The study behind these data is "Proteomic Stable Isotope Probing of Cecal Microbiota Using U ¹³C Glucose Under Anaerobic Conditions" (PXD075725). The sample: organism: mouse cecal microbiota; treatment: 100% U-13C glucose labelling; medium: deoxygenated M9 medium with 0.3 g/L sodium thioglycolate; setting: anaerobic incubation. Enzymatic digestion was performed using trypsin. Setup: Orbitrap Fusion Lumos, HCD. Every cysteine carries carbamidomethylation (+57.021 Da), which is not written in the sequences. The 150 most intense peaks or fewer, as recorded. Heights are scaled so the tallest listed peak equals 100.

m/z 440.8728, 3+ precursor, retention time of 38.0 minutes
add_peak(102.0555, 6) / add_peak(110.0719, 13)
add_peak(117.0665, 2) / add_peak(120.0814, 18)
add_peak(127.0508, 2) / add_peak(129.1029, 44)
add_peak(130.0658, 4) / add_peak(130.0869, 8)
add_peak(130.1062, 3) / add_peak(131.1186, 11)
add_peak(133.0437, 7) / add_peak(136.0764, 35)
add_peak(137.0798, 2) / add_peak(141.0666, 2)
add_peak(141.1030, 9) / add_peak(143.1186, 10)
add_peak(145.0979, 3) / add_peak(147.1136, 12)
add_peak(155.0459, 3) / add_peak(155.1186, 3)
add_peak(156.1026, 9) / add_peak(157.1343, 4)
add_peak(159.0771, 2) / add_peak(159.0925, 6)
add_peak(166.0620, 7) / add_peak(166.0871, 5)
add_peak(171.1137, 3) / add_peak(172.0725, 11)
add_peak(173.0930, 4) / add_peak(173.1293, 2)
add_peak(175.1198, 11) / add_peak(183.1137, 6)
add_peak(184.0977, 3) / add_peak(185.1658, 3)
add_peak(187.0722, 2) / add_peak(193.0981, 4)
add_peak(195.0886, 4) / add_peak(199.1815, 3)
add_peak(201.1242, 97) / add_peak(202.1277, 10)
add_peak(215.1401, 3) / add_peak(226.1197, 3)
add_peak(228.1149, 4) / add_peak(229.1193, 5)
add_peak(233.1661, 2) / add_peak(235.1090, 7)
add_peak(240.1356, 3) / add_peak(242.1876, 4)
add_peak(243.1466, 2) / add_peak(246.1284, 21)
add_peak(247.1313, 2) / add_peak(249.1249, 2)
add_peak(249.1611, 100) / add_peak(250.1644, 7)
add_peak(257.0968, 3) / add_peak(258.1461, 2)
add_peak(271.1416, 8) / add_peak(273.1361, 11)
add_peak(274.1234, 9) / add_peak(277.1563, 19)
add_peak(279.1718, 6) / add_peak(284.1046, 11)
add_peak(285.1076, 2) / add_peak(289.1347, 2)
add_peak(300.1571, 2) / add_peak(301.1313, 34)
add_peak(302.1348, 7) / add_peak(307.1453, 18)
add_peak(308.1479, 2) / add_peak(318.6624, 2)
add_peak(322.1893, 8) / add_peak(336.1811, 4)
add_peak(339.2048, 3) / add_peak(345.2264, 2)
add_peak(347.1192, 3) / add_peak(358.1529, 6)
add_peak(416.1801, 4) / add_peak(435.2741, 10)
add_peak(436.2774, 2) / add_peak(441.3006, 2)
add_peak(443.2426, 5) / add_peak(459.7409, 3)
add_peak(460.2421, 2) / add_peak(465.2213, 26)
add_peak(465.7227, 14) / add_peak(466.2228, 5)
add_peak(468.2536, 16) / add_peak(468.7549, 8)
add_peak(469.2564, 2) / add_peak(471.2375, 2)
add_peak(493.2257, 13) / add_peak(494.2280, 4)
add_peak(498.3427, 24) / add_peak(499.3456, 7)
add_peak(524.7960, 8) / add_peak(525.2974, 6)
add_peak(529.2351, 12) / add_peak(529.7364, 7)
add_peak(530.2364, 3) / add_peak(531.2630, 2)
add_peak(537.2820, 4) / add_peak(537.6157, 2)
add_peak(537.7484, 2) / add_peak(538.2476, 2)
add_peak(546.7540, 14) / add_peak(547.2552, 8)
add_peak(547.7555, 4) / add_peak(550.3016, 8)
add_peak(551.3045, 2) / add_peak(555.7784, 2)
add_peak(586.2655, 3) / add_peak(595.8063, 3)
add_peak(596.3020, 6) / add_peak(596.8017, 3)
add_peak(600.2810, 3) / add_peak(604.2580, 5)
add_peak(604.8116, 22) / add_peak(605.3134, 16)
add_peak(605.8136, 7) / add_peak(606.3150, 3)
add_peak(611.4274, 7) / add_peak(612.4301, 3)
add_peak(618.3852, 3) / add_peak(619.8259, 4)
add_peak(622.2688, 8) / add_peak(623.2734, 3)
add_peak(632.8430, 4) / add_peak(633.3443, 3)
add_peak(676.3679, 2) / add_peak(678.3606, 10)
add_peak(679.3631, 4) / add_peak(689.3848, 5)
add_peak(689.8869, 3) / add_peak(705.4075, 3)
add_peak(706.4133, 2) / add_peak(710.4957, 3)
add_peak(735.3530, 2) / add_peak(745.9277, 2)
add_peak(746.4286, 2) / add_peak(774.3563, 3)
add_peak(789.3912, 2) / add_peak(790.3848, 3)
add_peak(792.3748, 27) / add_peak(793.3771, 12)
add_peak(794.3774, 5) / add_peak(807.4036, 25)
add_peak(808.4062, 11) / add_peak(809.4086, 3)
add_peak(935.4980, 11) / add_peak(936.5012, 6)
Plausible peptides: {"DIYHGIEWCK": 0.99}
Mods: only the fixed ones; Theoretical neutral mass: 1319.5969 Da; Error: -0.2 ppm; Intensity explained: 36%; Cleavages seen: 8 of 9; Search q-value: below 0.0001; Precursor neutral mass: 1319.597 Da
Assigned peaks: 102.0555 = E immonium, 110.0719 = H immonium, 129.1029 = y1-H2O, 130.0869 = y1-NH3, 130.1062 = y1-H2O 13C, 133.0437 = C(cam) immonium, 136.0764 = Y immonium, 137.0798 = Y immonium 13C, 147.1136 = y1, 159.0925 = W immonium, 201.1242 = a2, 202.1277 = a2 13C, 229.1193 = b2, 289.1347 = y2-H2O, 300.1571 = int GIE, 307.1453 = y2, 308.1479 = y2 13C, 358.1529 = int YHG, 465.2213 = y7^2, 465.7227 = y7^2 13C, 466.2228 = y7^2 13C2, 471.2375 = int IYHG, 493.2257 = y3, 494.2280 = y3 13C, 537.7484 = y8-H2O^2, 538.2476 = y8-H2O^2 13C, 546.7540 = y8^2, 547.2552 = y8^2 13C, 547.7555 = y8^2 13C2, 586.2655 = b5, 604.2580 = y4-H2O, 622.2688 = y4, 623.2734 = y4 13C, 735.3530 = y5, 792.3748 = y6, 793.3771 = y6 13C, 794.3774 = y6 13C2
Another precursor seems to contribute: LCLKEQDIFR (3+, m/z 441.24): 175.1198 = y1, 274.1234 = b2, 322.1893 = y2, 435.2741 = y3, 550.3016 = y4, 678.3606 = y5, 807.4036 = y6, 935.4980 = y7